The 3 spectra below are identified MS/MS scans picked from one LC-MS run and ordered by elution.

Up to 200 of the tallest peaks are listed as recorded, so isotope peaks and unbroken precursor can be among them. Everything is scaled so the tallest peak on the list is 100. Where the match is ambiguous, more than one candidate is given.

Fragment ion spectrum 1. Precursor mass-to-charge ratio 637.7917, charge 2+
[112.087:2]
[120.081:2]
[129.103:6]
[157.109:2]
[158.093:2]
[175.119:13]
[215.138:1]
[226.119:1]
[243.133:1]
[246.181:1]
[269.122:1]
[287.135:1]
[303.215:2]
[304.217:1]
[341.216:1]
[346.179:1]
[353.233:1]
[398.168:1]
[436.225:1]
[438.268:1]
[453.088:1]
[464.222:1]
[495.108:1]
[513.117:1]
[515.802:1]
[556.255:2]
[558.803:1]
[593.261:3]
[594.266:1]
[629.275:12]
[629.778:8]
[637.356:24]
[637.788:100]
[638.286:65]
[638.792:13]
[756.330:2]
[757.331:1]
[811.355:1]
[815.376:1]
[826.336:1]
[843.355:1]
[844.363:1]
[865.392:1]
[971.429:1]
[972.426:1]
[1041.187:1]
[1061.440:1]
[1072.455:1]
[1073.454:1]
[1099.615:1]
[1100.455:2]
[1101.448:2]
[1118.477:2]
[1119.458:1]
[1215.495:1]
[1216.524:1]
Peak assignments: 175.12 (y1) | 811.36 (y6) | 1061.44 (y8) | 1118.48 (y9) | 464.22 (b4) | 593.26 (b5) | 756.33 (b6) | 843.36 (b7) | 971.43 (b8) | 1100.46 (b9) | 157.11 (y1-H2O) | 158.09 (y1-NH3) | 287.14 (y2-NH3) | 826.34 (b7-NH3) | 436.23 (a4) | 629.28 (p-NH3(2+)) | 637.79 (p(2+)) | 112.09 (Imm-R-NH3) | 594.27 (b5+i) | 629.78 (p-NH3(2+)+i) | 638.29 (p(2+)+i) | 638.79 (p(2+)+2i) | 757.33 (b6+i) | 844.36 (b7+i) | 972.43 (b8+i)
Candidate sequences:
#1 RGSYEYSQER | 0.99
PTMs: none
Precursor mass error: +0.1 ppm
Share of listed intensity explained: 81%
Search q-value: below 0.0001

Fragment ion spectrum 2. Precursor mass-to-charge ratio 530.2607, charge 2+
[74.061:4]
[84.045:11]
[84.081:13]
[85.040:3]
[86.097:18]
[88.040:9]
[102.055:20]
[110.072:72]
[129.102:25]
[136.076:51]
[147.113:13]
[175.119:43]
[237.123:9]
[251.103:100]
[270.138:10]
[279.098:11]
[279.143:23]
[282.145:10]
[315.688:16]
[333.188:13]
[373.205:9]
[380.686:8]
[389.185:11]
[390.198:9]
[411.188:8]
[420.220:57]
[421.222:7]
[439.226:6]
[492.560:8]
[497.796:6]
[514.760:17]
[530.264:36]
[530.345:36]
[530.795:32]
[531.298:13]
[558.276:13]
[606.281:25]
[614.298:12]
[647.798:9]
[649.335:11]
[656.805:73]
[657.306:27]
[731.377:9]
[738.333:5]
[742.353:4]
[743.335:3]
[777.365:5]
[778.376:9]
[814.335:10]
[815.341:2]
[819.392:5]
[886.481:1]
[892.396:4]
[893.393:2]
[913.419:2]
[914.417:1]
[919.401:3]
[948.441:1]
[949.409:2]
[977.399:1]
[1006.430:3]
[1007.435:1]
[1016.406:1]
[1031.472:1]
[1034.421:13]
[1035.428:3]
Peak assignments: 147.11 (y1) | 390.20 (y3) | 649.34 (y5) | 778.38 (y6) | 439.23 (y7(2+)) | 282.15 (b3) | 411.19 (b4) | 129.10 (y1-H2O) | 380.69 (y6-H2O(2+)) | 84.05 (a1) | 530.26 (p(2+)) | 84.08 (Imm-K-NH3) | 102.06 (Imm-E)
Candidate sequences:
#1 [-17.0265]-QAVEMKNEK | 0.90
PTMs: cyclisation to pyroglutamate on the N-terminus
Precursor mass error: +0.2 ppm
Share of listed intensity explained: 18%
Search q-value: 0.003

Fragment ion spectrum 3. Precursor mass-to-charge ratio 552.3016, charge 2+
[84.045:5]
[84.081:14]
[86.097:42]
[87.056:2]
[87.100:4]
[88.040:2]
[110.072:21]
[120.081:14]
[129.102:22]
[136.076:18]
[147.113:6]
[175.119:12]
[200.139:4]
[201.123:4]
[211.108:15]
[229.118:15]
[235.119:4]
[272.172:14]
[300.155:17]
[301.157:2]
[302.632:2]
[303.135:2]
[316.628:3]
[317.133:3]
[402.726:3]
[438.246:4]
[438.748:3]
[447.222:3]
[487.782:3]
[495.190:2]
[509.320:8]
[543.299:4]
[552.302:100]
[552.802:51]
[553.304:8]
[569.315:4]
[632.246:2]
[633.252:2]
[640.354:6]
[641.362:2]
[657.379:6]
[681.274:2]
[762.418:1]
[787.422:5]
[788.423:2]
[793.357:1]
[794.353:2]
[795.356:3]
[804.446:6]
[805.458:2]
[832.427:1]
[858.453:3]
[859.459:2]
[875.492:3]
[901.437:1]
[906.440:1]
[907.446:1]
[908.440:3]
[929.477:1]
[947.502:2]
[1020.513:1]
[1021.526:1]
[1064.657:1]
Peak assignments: 175.12 (y1) | 272.17 (y2) | 657.38 (y6) | 804.45 (y7) | 402.73 (y7(2+)) | 875.49 (y8) | 438.25 (y8(2+)) | 487.78 (y9(2+)) | 229.12 (b2) | 300.16 (b3) | 447.22 (b4) | 832.43 (b8) | 929.48 (b9) | 569.32 (y5-NH3) | 640.35 (y6-NH3) | 787.42 (y7-NH3) | 858.45 (y8-NH3) | 211.11 (b2-H2O) | 201.12 (a2) | 543.30 (p-H2O(2+)) | 552.30 (p(2+)) | 120.08 (Imm-F) | 301.16 (b3+i) | 438.75 (y8(2+)+i) | 552.80 (p(2+)+i) | 553.30 (p(2+)+2i) | 641.36 (y6-NH3+i) | 788.42 (y7-NH3+i) | 859.46 (y8-NH3+i)
Candidate sequences:
#1 [+42.0106]-SVAFASARPR | 0.99
PTMs: acetylation on the N-terminus
Precursor mass error: +0.3 ppm
Share of listed intensity explained: 62%
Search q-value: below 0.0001

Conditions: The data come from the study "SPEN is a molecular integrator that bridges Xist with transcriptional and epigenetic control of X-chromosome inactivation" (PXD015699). The biological material was derived from Mus musculus. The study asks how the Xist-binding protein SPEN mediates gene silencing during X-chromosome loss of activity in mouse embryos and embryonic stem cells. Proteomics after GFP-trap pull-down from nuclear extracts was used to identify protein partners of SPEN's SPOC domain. Recorded for this sample: material: nuclear extract; extract: GFP-trap immunoprecipitate. Peptides were generated by digestion with trypsin. Fragment spectra were generated by HCD and measured on Q Exactive HF-X.